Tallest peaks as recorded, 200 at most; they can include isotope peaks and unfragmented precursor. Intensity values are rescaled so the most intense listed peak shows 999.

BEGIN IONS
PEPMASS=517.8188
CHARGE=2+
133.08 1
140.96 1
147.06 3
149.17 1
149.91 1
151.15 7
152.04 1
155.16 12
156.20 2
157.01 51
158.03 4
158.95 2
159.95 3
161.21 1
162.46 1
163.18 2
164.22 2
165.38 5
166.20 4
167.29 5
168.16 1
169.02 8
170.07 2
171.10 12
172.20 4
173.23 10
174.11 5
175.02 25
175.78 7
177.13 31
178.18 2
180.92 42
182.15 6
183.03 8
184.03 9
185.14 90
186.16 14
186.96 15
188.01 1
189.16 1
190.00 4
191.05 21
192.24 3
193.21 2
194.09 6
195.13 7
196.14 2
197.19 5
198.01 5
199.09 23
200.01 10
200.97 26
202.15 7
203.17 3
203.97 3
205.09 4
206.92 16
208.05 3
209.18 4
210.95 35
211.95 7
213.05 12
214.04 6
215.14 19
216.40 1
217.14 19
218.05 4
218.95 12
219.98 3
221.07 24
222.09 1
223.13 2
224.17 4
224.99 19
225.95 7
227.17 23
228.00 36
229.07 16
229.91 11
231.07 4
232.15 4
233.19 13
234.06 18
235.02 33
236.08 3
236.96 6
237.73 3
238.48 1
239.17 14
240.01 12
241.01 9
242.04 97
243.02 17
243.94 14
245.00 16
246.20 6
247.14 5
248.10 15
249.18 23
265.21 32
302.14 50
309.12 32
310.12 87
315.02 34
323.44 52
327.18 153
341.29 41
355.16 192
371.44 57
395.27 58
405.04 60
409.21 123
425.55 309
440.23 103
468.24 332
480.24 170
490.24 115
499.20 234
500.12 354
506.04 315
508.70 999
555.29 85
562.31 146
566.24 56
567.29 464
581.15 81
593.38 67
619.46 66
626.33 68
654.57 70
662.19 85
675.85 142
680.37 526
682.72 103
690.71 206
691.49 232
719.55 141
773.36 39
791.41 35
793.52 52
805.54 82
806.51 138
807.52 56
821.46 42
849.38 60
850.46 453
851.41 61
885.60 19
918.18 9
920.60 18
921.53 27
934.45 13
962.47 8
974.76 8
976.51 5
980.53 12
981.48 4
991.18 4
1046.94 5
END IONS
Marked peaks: y2 +ER(+6) (310.12), y3 +V (409.21), y4 +A (480.24), y5 +S (567.29), y6 +L (680.37), y7 +L (793.52), y8 +G (850.46), y8++ (425.55), b2 +AL (185.14), b3 +G (242.04), b4 +L (355.16), b5 +L (468.24), b6 +S (555.29), b7 +A (626.33), a2 (157.01), a4 (327.18), parent-H2O++ (508.70), y8 M+1 (851.41)
Best candidate: ALGLLSAVER(+6) (confidence 99%)
Modified residues: a heavy SILAC label on R10; Error: +0.3 ppm; Matched intensity: 49%; Bond coverage: 7 of 9; Precursor neutral mass: 1033.623 Da

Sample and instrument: Source organism: Homo sapiens. The sample: strain: Flp-In T-REx 293; material: cells; time: 3 h induction. For digestion, trypsin was used. These spectra were measured on LTQ Orbitrap Elite. Fragments were measured at unit resolution, so match them within 0.5 m/z.